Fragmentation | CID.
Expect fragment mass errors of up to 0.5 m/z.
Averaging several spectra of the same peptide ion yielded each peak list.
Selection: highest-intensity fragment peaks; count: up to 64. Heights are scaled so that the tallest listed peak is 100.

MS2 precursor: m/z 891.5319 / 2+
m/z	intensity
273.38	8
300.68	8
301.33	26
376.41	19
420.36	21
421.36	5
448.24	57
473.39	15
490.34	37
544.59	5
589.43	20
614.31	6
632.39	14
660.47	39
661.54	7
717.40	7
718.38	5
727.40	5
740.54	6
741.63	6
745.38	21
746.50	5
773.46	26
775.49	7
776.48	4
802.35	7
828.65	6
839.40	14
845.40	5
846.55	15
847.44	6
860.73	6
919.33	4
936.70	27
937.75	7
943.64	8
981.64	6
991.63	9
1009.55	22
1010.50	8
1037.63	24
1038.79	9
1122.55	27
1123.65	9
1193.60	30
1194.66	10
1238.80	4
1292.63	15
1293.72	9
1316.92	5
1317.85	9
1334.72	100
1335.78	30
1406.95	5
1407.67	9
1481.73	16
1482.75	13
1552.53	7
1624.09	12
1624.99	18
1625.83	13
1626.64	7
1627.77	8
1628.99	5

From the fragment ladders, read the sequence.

The precursor has m/z 891.5319 and charge 2+, which gives a neutral mass of 1781.049 Da.

With water plus a proton (19.018) as the starting point, the y ladder from the C-terminus reads:
y1 376.41: +357.39 = K(+229.16)
y2 490.34: +113.93 = N
y3 589.43: +99.09 = V
y4 660.47: +71.04 = A
y5 773.46: +112.99 = L/I
y6 936.70: +163.24 = Y
y7 1037.63: +100.93 = T
y(n) 1334.72: +297.09 = residues left unassigned
y(n) 1481.73: +147.01 = F
The last y ion falls 300.33 short of MH+, which corresponds to A with the terminal +229.16

The b series goes from the N-terminus, and its starting value is a proton (1.007):
b1 301.33: +300.32 = A with the terminal +229.16
b2 448.24: +146.91 = F
b4 632.39: +184.15 = a gap that may be A + L/I, or P + S (this step gives no order)
b5 745.38: +112.99 = L/I
b6 846.55: +101.17 = T
b7 1009.55: +163.00 = Y
b8 1122.55: +113.00 = L/I
b9 1193.60: +71.05 = A
b10 1292.63: +99.03 = V
b11 1406.95: +114.32 = N
Step from the final b ion to the whole peptide (MH+ - H2O): 357.10 = K(+229.16)

Putting the steps together: [TMT6plex]-AF(184.15 Da)LTYLAVNK[TMT6plex]. This is not a full sequence. I and L are not distinguished.

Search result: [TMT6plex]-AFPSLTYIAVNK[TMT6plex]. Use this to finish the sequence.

PS accounts for the 184.15 gap (calc. 184.085).
Whole peptide: calculated 1781.049 Da, measured 1781.049.

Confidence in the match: 99%
Assigned peaks:
1334.72: y10
448.24: b2
660.47: y4
490.34: y2
1335.78: y10 iso1
1193.60: b9
936.70: y6
1122.55: b8
773.46: y5
301.33: b1
1037.63: y7
1009.55: b7
745.38: b5
420.36: a2
589.43: y3
376.41: y1
1481.73: y11
473.39: y2-NH3
1292.63: b10
846.55: b6
632.39: b4
1482.75: y11 iso1
1194.66: b9 iso1
1293.72: b10 iso1
1123.65: b8 iso1
1038.79: y7 iso1
991.63: b7-H2O
1317.85: y10-NH3
273.38: a1
1010.50: b7 iso1
661.54: y4 iso1
937.75: y6 iso1
717.40: a5
614.31: b4-H2O
847.44: b6 iso1
981.64: a7
828.65: b6-H2O
1316.92: y10-H2O
1406.95: b11
746.50: b5 iso1
727.40: b5-H2O